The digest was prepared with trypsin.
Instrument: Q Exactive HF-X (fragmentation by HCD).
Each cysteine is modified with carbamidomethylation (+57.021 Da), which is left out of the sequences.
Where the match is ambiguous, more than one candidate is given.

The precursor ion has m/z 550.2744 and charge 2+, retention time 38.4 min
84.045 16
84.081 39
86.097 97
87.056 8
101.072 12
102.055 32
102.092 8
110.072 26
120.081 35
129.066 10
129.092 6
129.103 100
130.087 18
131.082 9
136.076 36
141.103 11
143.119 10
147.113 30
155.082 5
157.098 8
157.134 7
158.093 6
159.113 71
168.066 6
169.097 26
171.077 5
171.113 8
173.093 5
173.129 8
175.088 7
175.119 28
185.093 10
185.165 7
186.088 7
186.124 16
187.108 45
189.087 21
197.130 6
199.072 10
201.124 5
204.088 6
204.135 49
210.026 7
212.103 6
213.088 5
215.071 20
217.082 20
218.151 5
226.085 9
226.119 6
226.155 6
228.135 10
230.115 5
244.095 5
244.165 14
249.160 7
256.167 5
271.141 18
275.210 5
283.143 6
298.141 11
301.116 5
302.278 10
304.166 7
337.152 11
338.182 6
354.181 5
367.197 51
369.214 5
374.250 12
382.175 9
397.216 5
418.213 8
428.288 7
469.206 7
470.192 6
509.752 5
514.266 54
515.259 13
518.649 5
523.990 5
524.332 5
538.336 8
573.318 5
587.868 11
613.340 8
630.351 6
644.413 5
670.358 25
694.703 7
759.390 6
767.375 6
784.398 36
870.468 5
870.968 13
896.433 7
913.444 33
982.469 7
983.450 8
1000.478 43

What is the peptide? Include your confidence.
VSENGVFYGK - confident

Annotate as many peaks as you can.
84.045 -> immonium E-H2O, 84.081 -> immonium K-NH3, 87.056 -> immonium N, 102.055 -> immonium E, 120.081 -> immonium F, 129.103 -> y1-H2O, 130.087 -> y1-NH3, 136.076 -> immonium Y, 147.113 -> y1, 159.113 -> a2, 169.097 -> b2-H2O, 186.124 -> y2-H2O, 187.108 -> b2, 204.135 -> y2, 271.141 -> internal NGV, 298.141 -> b3-H2O, 301.116 -> internal ENG, 304.166 -> internal GVF, 367.197 -> y3, 469.206 -> b5-H2O, 470.192 -> b5-NH3, 514.266 -> y4, 613.340 -> y5, 670.358 -> y6, 767.375 -> y7-NH3, 784.398 -> y7, 913.444 -> y8, 982.469 -> y9-H2O, 983.450 -> y9-NH3, 1000.478 -> y9

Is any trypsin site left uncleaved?
No missed sites.

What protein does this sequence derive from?
Large ribosomal subunit protein bL9c (rpl9, D1J712), residues 89 to 98.